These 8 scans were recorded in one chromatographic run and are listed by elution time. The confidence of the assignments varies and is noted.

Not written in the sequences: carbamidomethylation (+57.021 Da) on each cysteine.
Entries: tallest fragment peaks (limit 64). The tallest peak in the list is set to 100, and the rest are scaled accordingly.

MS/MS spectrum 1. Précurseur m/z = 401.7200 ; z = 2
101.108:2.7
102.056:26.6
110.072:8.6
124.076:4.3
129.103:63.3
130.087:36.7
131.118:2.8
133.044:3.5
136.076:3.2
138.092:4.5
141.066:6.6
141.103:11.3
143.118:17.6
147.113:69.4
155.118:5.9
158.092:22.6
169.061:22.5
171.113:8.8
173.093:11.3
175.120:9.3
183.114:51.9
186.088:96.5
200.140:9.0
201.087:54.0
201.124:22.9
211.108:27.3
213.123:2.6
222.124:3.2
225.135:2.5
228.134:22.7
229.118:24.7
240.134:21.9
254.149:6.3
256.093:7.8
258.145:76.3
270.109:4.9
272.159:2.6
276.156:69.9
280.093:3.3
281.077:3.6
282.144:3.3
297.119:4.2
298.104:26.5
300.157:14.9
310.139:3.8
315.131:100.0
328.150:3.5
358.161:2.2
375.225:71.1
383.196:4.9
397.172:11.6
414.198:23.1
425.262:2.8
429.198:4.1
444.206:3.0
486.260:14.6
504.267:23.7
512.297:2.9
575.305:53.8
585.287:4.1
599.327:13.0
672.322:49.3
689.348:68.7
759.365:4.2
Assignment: INAEVEK
Estimated confidence: high, 99%
Other possibilities: none close
Matched peaks: imm. K = 101.11 | imm. E = 102.06 | y1-H2O = 129.10 | y1-NH3 = 130.09 | y1 = 147.11 | int NA-CO = 158.09 | int AE-CO = 173.09 | int NA = 186.09 | a2 = 200.14 | int AE = 201.09 | int EV-CO = 201.12 | b2-NH3 = 211.11 | b2 = 228.13 | int EV = 229.12 | y2-H2O = 258.15 | y2 = 276.16 | b3-NH3 = 282.14 | int NAE-H2O = 297.12 | int AEV = 300.16 | int NAE = 315.13 | int EVE = 358.16 | y3 = 375.23 | int NAEV = 414.20 | int AEVE = 429.20 | y4-H2O = 486.26 | y4 = 504.27 | y5 = 575.31 | y6-NH3 = 672.32 | y6 = 689.35

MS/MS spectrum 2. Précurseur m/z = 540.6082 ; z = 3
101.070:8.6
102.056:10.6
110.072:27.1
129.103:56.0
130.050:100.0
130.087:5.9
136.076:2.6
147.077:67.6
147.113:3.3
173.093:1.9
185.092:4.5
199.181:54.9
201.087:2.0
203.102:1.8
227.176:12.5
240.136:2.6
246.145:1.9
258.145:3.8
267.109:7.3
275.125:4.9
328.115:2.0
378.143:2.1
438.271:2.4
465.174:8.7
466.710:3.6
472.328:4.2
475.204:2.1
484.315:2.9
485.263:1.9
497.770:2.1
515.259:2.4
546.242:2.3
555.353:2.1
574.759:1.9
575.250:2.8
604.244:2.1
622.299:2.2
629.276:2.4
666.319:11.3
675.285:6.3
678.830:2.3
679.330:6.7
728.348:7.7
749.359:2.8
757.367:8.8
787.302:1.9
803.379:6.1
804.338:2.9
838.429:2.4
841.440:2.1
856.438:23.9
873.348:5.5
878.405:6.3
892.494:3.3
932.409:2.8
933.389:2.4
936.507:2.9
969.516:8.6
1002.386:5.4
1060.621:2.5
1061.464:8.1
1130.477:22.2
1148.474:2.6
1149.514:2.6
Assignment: LIKEAEAHHEESVQ
Estimated confidence: medium, 65%
Other possibilities: none close
Matched peaks: imm. Q = 101.07 | imm. E = 102.06 | imm. H = 110.07 | y1-NH3 = 130.05 | y1 = 147.08 | int EA-CO = 173.09 | a2 = 199.18 | int EA = 201.09 | b2 = 227.18 | int KE-H2O = 240.14 | y2 = 246.15 | int KE = 258.15 | int HE = 267.11 | int HH = 275.13 | int EAHH = 475.20 | b4 = 484.32 | b5 = 555.35 | b12-H2O 2+ = 678.83 | b12-NH3 2+ = 679.33 | b8 = 892.49

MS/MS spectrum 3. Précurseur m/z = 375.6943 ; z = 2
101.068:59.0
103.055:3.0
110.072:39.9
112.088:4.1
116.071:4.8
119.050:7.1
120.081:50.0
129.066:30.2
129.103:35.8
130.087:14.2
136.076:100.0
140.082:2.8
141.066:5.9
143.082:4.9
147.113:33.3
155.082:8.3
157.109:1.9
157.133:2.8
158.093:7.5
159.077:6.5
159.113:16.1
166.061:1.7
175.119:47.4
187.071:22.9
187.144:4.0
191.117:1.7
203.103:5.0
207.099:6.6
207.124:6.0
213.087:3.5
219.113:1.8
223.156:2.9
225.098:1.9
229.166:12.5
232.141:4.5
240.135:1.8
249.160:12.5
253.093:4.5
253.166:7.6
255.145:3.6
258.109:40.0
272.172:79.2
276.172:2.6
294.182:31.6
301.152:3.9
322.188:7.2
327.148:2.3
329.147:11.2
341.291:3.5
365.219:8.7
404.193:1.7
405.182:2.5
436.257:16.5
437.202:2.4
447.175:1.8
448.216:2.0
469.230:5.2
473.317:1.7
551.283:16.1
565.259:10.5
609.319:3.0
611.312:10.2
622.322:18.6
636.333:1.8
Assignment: GAADAAFK
Estimated confidence: fairly high, 95%
Other possibilities: none close
Matched peaks: imm. F = 120.08 | b2 = 129.07 | y1-H2O = 129.10 | y1-NH3 = 130.09 | y1 = 147.11 | int AAD = 258.11 | y2-H2O = 276.17 | y2 = 294.18 | int AADA = 329.15 | y3 = 365.22 | y4 = 436.26 | y5 = 551.28 | y6 = 622.32

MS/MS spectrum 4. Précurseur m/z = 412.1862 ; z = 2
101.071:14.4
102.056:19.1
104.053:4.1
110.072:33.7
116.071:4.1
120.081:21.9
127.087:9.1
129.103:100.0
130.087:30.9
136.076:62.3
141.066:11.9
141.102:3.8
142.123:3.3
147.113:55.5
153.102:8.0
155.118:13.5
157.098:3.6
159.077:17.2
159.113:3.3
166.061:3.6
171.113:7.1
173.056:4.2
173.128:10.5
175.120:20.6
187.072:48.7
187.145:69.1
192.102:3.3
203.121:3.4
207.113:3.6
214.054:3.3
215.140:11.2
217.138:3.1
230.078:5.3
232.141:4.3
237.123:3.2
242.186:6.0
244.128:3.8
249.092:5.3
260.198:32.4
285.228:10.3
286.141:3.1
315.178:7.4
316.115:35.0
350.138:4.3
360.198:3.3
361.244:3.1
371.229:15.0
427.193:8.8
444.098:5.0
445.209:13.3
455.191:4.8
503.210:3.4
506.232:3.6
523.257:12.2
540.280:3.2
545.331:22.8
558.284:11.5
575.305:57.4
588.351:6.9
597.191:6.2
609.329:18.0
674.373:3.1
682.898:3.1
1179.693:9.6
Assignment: unidentified

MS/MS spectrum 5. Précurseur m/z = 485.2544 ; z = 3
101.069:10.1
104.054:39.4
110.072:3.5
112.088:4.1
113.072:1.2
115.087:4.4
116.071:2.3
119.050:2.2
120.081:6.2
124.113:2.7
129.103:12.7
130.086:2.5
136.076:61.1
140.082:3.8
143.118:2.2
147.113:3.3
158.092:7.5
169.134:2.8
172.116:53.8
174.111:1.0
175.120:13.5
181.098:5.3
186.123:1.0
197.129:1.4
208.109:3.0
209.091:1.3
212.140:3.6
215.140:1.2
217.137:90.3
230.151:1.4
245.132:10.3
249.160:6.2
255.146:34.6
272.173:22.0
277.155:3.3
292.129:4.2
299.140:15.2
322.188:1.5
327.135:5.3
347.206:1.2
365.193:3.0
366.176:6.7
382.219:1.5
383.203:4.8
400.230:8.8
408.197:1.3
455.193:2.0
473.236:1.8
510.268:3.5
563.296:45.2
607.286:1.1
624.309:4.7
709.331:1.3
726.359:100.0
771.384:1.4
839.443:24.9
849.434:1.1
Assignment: TDKQIPFNYTAR
Estimated confidence: fairly high, 90%
Other possibilities: none close
Matched peaks: imm. R-NH3 = 112.09 | imm. F = 120.08 | imm. Y = 136.08 | y1-NH3 = 158.09 | y1 = 175.12 | y3 = 347.21 | b4 = 473.24 | y4 = 510.27 | y5-NH3 = 607.29 | y5 = 624.31 | y6 = 771.38

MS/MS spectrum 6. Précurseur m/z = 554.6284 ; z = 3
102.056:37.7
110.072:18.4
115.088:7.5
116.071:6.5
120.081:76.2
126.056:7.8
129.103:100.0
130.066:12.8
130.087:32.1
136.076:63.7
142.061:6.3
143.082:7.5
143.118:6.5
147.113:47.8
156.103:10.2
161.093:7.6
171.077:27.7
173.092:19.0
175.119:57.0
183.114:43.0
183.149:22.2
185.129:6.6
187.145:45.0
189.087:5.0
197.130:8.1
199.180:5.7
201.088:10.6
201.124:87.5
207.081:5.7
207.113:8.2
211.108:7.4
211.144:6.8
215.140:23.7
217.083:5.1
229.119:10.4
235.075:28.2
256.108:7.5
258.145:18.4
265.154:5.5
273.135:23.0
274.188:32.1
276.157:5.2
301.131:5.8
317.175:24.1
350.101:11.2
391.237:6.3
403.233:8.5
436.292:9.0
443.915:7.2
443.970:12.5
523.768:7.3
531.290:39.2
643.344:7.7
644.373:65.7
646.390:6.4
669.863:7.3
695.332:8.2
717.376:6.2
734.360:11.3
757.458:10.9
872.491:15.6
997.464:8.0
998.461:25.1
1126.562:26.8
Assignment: EVPPLKYTSEEIEK
Estimated confidence: fairly high, 90%
Other possibilities: none close
Matched peaks: a1 = 102.06 | y1-H2O = 129.10 | y2-NH3 2+ = 130.07 | y1-NH3 = 130.09 | imm. Y = 136.08 | y1 = 147.11 | a2 = 201.12 | b2-H2O = 211.11 | b2 = 229.12 | y2-H2O = 258.15 | y2 = 276.16 | int PPLK = 436.29 | b6-H2O = 646.39 | y12 2+ = 717.38 | y6 = 734.36 | y8 = 998.46 | y9 = 1126.56
Looks chimeric with: M[Oxidation]SDILQEVR [z=2] - y1 = 175.12 | b2 = 235.08 | y2 = 274.19 | b3 = 350.10 | y3 = 403.23 | y4 = 531.29 | y5 = 644.37 | y6 = 757.46

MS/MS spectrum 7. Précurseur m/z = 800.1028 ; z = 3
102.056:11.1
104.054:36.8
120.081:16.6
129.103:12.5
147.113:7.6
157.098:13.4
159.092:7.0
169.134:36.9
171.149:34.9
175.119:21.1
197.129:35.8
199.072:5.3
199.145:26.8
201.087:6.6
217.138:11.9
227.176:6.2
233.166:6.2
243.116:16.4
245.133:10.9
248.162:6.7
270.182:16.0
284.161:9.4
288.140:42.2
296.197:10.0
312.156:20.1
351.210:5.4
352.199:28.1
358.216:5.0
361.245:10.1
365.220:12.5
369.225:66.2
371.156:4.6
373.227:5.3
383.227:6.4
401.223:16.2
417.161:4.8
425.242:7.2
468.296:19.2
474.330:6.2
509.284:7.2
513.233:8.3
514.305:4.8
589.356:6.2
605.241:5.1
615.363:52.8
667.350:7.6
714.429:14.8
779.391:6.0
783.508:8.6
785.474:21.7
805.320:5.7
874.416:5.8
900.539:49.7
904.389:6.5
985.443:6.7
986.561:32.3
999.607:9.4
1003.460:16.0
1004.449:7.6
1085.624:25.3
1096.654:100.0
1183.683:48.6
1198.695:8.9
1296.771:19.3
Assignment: unidentified

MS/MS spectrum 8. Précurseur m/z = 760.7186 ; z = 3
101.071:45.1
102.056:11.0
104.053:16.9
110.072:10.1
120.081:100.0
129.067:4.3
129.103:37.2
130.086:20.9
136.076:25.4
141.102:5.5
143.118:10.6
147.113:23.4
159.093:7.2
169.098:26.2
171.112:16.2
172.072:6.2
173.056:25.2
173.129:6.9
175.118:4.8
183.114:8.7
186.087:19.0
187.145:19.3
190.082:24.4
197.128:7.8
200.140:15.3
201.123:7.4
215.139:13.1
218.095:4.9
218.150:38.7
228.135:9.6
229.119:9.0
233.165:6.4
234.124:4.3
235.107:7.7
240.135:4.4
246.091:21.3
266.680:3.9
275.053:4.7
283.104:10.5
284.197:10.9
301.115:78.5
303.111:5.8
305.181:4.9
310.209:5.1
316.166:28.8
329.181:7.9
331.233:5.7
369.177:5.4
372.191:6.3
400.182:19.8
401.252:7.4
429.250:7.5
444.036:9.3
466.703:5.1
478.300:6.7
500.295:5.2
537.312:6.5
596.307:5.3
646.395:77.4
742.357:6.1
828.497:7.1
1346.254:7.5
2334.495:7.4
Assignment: no reliable match
Several fragments fit a peptide of similar m/z: DGQVITLNMGIDFNDPAFIAK [z=3] - y1 = 147.11 | b2 = 173.06 | y2 = 218.15 | b3 = 301.12 | y3 = 331.23 | b4 = 400.18 | y4 = 478.30 | y6 = 646.40

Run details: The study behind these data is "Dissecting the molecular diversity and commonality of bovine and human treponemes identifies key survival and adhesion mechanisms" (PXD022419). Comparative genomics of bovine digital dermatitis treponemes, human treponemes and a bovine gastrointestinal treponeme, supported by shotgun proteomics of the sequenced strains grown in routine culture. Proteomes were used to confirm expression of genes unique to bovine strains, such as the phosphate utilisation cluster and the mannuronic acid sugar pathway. Recorded for this sample: material: cell pellet. The enzyme used for digestion was trypsin. The mass spectrometer was Q Exactive.